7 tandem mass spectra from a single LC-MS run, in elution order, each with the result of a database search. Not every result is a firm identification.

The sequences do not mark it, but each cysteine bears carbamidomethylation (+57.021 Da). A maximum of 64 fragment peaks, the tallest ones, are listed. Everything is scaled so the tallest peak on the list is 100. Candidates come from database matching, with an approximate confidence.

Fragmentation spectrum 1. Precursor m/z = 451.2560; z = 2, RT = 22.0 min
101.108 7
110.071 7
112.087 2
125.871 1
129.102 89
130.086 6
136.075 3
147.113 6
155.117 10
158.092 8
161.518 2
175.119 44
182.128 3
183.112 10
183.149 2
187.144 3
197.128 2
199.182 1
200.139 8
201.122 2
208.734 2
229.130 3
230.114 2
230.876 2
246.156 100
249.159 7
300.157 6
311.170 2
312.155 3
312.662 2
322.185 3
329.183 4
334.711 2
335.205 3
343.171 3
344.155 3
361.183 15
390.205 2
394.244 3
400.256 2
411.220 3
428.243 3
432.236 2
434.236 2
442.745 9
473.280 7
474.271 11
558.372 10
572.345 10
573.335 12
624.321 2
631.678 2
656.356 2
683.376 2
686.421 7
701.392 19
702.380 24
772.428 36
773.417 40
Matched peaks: 175.119 = y1 +R, 246.156 = y2 +A, 361.183 = y3 +N[+0.9840], 474.271 = y4 +I, 573.335 = y5 +V, 702.380 = y6 +E, 773.417 = y7 +A, 200.139 = b2 +KA, 329.183 = b3 +E, 428.243 = b4 +V, 656.356 = b6 +IN[+0.9840], 158.092 = y1-NH3, 229.130 = y2-NH3, 343.171 = y3-H2O, 344.155 = y3-NH3, 182.128 = b2-H2O, 183.112 = b2-NH3, 311.170 = b3-H2O, 312.155 = b3-NH3, 411.220 = b4-NH3, 101.108 = a1, 400.256 = a4, 442.745 = p-NH3²⁺, 300.157 = int(AEV), 112.087 = R-NH3 immonium
Best candidate: KAEVIN[+0.9840]AR - 99%
Chemical formula: C38H68N12O13; Calculated monoisotopic mass: 900.5029 Da; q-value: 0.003; Order not fixed by the main ion series: none

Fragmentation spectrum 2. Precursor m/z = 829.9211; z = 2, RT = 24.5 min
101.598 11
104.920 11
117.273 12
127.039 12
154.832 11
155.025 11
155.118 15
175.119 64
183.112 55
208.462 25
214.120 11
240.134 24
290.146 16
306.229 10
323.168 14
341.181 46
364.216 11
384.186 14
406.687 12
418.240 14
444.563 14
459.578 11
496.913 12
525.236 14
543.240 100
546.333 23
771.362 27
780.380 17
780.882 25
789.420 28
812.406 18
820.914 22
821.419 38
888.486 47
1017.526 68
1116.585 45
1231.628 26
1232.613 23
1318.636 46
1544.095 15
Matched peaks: 175.119 = y1 +R, 290.146 = y2 +D, 418.240 = y3 +K, 546.333 = y4 +K, 789.420 = y6 +NE, 888.486 = y7 +V, 1017.526 = y8 +E, 1116.585 = y9 +V, 1231.628 = y10 +D, 183.112 = b2 +[+26.0157]-VG, 240.134 = b3 +G, 341.181 = b4 +T, 543.240 = b6 +SD, 323.168 = b4-H2O, 525.236 = b6-H2O, 155.118 = a2, 820.914 = p-H2O²⁺, 214.120 = int(VN), 821.419 = p-H2O²⁺ iso1
Best candidate: [+26.0157]-VGGTSDVEVNEKKDR - 85%
Calculated monoisotopic mass: 1657.8271 Da; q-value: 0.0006; Protein: 60 kDa heat shock protein, mitochondrial (HSPD1, P10809); Taxon: Homo sapiens; Order not fixed by the main ion series: V1-G2, N10-E11

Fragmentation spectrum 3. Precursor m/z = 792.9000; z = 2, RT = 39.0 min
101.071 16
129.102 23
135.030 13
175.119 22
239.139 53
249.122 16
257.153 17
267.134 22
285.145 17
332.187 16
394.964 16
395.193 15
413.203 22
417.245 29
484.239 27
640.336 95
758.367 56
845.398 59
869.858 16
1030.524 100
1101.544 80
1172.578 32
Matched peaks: 175.119 = y1 +R, 417.245 = y3 +LE, 758.367 = y6 +PED, 845.398 = y7 +S, 1030.524 = y9 +GK, 1101.544 = y10 +A, 285.145 = b2 +[+42.0106]-EL, 413.203 = b3 +Q, 484.239 = b4 +A, 267.134 = b2-H2O, 395.193 = b3-H2O, 101.071 = Q immonium
Best candidate: [+42.0106]-ELQAAGKSPEDLER - 75%

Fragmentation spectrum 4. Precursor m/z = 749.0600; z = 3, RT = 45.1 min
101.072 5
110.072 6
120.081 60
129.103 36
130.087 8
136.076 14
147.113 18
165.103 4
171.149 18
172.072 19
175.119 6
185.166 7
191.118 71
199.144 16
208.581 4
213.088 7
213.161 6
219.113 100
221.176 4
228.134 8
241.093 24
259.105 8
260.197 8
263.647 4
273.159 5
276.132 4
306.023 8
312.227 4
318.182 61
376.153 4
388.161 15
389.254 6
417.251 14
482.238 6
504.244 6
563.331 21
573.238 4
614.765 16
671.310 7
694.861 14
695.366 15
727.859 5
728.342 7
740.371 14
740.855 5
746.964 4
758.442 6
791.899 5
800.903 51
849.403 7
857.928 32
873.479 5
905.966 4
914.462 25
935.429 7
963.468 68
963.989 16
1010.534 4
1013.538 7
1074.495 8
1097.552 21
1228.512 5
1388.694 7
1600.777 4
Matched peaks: 147.113 = y1 +K, 260.197 = y2 +I, 758.442 = y6, 873.479 = y7 +D, 1010.534 = y8 +H, 1097.552 = y9 +S, 694.861 = y11²⁺ +YK, 1600.777 = y13 +PD, 800.903 = y13²⁺, 857.928 = y14²⁺ +N, 914.462 = y15²⁺ +L, 963.989 = y16²⁺ +V, 1013.538 = y17²⁺ +V, 219.113 = b2 +AF, 318.182 = b3 +V, 417.251 = b4 +V, 129.103 = y1-H2O, 130.087 = y1-NH3, 791.899 = y13-H2O²⁺, 849.403 = y14-NH3²⁺, 905.966 = y15-NH3²⁺, 191.118 = a2, 389.254 = a4, 171.149 = int(VV-CO), 185.166 = int(VL-CO), 199.144 = int(VV), 213.088 = int(PD), 213.161 = int(VL), 228.134 = int(LN), 312.227 = int(VVL), 376.153 = int(PDY), 504.244 = int(PDYK), 728.342 = int(PDYKSH), 101.072 = Q immonium, 110.072 = H immonium, 120.081 = F immonium, 136.076 = Y immonium, 695.366 = y11²⁺ iso1
Best candidate: AFVVLNPDYKSHDQEQLIK selected as M+1 - 99%
Chemical formula: C102H158N26O31; Calculated monoisotopic mass: 2243.1586 Da; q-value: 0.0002; Protein: Acyl-coenzyme A synthetase ACSM3, mitochondrial (ACSM3, Q53FZ2); Taxon: Homo sapiens; Order not fixed by the main ion series: A1-F2, P7-D8, Y9-K10, Q14-L17

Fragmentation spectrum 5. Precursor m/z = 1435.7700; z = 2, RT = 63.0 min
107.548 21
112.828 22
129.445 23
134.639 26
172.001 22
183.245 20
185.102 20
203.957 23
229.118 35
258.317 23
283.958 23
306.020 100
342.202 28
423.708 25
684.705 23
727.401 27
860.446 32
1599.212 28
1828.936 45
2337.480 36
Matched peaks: 860.446 = y8, 229.118 = b2 +EV, 342.202 = b3 +I, 727.401 = b8
Best candidate: EVILSGGAINSPQLLM[+15.9949]LSGIGNADDLKK selected as M+1 - 45%; alternatively EVILSGGAIN[+0.9840]SPQLLM[+15.9949]LSGIGNADDLKK - 10%
A deamidated peptide is hard to tell from a heavier isotope of the unmodified one.

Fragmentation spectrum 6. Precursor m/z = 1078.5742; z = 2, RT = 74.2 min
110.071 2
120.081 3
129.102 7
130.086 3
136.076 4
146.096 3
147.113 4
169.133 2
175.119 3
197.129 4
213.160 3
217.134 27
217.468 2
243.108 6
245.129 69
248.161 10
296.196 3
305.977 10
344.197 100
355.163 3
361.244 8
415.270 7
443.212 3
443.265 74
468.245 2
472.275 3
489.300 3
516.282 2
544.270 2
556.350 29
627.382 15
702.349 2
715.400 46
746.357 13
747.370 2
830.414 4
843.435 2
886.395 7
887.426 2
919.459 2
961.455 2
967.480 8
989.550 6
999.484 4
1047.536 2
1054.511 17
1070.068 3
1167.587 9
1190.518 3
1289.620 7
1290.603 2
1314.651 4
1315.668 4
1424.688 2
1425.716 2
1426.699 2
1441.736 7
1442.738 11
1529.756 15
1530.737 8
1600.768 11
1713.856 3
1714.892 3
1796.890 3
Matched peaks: 147.113 = y1 +K, 248.161 = y2 +T, 361.244 = y3 +L, 489.300 = y4 +Q, 715.400 = y6 +PE, 830.414 = y7 +D, 967.480 = y8 +H, 1054.511 = y9 +S, 1167.587 = y10 +L, 1314.651 = y11 +F, 1442.738 = y12 +Q, 1529.756 = y13 +S, 1600.768 = y14 +A, 1713.856 = y15 +L, 245.129 = b2 +[+26.0157]-AF, 344.197 = b3 +V, 443.265 = b4 +V, 556.350 = b5 +L, 627.382 = b6 +A, 989.550 = b9 +SQF, 1441.736 = b13, 129.102 = y1-H2O, 130.086 = y1-NH3, 472.275 = y4-NH3, 1425.716 = y12-NH3, 217.134 = a2, 415.270 = a4, 1070.068 = p-NH3²⁺, 213.160 = int(VL), 355.163 = int(PEQ), 468.245 = int(PEQL), 110.071 = H immonium, 120.081 = F immonium
Best candidate: [+26.0157]-AFVVLASQFLSHDPEQLTK - 90%
Calculated monoisotopic mass: 2155.1314 Da; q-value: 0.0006; Protein: Acyl-coenzyme A synthetase ACSM2A, mitochondrial (ACSM2A, Q08AH3); Taxon: Homo sapiens; Order not fixed by the main ion series: A1-F2, P14-E15

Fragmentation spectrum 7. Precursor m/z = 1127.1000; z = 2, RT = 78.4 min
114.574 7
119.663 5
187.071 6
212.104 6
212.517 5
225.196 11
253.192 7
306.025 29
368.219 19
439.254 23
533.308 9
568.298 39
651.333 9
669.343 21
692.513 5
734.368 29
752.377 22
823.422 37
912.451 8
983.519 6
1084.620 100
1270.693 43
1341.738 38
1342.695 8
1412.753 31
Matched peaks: 533.308 = y5, 1084.620 = y11, 1270.693 = y12 +W, 1341.738 = y13 +A, 1412.753 = y14 +A, 253.192 = b2 +[+26.0157]-LI, 368.219 = b3 +D, 439.254 = b4 +A, 568.298 = b5 +E, 669.343 = b6 +T, 912.451 = b9 +TAA, 983.519 = b10 +A, 651.333 = b6-H2O, 752.377 = b7-H2O, 823.422 = b8-H2O, 225.196 = a2, 187.071 = int(DA), 212.104 = int(PN)
Best candidate: [+26.0157]-LIDAETTAAAWPNVAAVSITGR - 40%

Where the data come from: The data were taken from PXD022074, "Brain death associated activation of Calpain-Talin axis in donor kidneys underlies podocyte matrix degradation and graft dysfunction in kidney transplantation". Species: Homo sapiens. Proteins were subjected to digestion with trypsin. Which instrument? Q Exactive HF.